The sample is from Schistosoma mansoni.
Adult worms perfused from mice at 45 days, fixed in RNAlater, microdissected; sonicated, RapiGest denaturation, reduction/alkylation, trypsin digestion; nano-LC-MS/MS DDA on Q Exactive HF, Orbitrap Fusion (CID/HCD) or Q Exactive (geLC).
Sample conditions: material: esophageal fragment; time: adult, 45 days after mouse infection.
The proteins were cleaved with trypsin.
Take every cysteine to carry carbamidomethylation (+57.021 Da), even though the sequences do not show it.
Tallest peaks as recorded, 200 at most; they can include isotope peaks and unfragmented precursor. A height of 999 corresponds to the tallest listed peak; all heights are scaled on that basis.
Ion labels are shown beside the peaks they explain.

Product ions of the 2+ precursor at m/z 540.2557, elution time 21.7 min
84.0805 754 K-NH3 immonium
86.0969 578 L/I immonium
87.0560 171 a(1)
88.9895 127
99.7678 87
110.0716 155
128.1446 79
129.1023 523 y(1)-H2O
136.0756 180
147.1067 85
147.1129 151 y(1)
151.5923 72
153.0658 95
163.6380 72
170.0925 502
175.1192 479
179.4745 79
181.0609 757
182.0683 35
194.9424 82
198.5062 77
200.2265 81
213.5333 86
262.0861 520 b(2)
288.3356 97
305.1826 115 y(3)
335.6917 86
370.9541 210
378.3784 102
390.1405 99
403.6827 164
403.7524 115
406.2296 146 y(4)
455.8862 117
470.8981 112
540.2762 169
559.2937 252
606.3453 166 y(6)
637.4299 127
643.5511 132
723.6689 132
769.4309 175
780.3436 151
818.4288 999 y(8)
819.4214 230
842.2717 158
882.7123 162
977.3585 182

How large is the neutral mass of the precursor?
In daltons, 1078.497, from (m/z − 1.00728) × 2.

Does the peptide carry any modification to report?
Yes. On the peptide: oxidation on M2.

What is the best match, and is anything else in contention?
1) NM(ox)PDSLTSAK (very high, 99%)

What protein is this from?
Uncharacterized protein (A0A5K4EAW1), residues 542 to 551; it is shared, with other genes numbering 1.

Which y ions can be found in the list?
y1, y3, y4, y6 and y8.

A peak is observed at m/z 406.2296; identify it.
The ion y(4) accounts for m/z 406.2296: the last 4 residues (TSAK), charge 1+.